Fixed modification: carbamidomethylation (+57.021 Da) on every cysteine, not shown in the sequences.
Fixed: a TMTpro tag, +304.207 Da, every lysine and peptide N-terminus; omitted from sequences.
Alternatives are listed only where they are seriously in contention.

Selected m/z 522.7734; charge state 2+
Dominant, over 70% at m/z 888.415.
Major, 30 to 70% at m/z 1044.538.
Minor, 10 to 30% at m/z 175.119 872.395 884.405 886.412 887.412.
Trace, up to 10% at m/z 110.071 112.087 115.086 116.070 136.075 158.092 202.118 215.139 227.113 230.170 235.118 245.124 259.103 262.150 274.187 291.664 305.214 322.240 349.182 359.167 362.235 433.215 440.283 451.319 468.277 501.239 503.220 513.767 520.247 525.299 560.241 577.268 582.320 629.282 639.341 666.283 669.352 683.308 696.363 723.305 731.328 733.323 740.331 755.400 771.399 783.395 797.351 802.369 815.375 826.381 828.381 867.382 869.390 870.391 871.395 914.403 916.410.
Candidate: YGSGNSR
Conf.: 99%
Molecular formula: C37[13C]7H70N12[15N]2O15; Monoisotopic mass: 1043.5321 Da; Explained intensity: 27%; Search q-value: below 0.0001; From protein: Iron-responsive element-binding protein 2 (Ireb2, Q811J3); Protein's organism: Mus musculus
What each peak is: y1 (175.12); y2 (262.15); y4 (433.22); y5 (520.25); y6 (577.27); b1 (468.28); b2 (525.30); b4 (669.35); b5 (783.40); y1-NH3 (158.09); y2-NH3 (245.12); y3-NH3 (359.17); y5-NH3 (503.22); y6-NH3 (560.24); a1 (440.28); a5 (755.40); parent-H2O++ (513.77); parent (1044.54); imm R-NH3 (112.09); imm Y (136.08); intact tag (305.21)

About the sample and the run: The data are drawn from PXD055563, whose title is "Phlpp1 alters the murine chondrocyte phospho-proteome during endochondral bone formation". The analysed material came from Mus musculus. Experimental condition: material: chondrocytes; extract: total protein (unenriched); fraction: 09. Protein digestion was performed with trypsin. Acquisition was done on Orbitrap Fusion Lumos.